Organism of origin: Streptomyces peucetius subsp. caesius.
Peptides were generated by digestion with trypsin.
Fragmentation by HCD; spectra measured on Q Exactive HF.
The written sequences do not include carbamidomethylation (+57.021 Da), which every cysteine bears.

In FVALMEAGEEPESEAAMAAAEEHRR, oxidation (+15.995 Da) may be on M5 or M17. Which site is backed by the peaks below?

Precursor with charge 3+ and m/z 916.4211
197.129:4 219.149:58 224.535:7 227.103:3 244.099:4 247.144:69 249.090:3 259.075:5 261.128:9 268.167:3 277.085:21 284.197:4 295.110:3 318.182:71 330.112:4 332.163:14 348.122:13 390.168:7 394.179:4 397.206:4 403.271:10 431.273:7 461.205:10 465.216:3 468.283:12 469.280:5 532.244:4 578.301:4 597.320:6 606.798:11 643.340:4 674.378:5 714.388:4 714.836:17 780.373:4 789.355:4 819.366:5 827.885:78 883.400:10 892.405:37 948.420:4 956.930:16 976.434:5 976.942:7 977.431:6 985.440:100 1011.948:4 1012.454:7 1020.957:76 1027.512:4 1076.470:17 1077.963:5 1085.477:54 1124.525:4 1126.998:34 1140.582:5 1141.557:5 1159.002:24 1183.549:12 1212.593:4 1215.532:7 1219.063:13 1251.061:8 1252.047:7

What is seen for y15++ at 827.885, y18++ at 985.440 and y19++ at 1020.957 fits M5 and does not fit M17. It is on M5, making the peptide FVALM[+15.9949]EAGEEPESEAAMAAAEEHRR.

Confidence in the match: firm, 99%
Peak assignments: y3 468.283; y4 597.320; y10 1141.557; y11 1212.593; y11++ 606.798; y13++ 714.836; y15++ 827.885; y16++ 892.405; y17++ 956.930; y18++ 985.440; y19++ 1020.957; y20++ 1085.477; y21++ 1159.002; y22++ 1215.532; y23++ 1251.061; b2 247.144; b3 318.182; b5 578.301; y6-NH3 780.373; y10-NH3 1124.525; y15-NH3++ 819.366; y16-H2O++ 883.400; y17-NH3++ 948.420; y18-H2O++ 976.434; y19-H2O++ 1011.948; y19-NH3++ 1012.454; y20-H2O++ 1076.470; y21-CH4SO++ 1126.998; y23-CH4SO++ 1219.063; b7-CH4SO 714.388; a2 219.149; EP internal 227.103; M[+15.9949]E-CO internal 249.090; M[+15.9949]E-H2O internal 259.075; LM[+15.9949] internal 261.128; M[+15.9949]E internal 277.085; VAL internal 284.197; M[+15.9949]EA-H2O internal 330.112; ALM[+15.9949] internal 332.163; M[+15.9949]EA internal 348.122; LM[+15.9949]E internal 390.168; ALM[+15.9949]E internal 461.205; y18-H2O++ 13C 976.942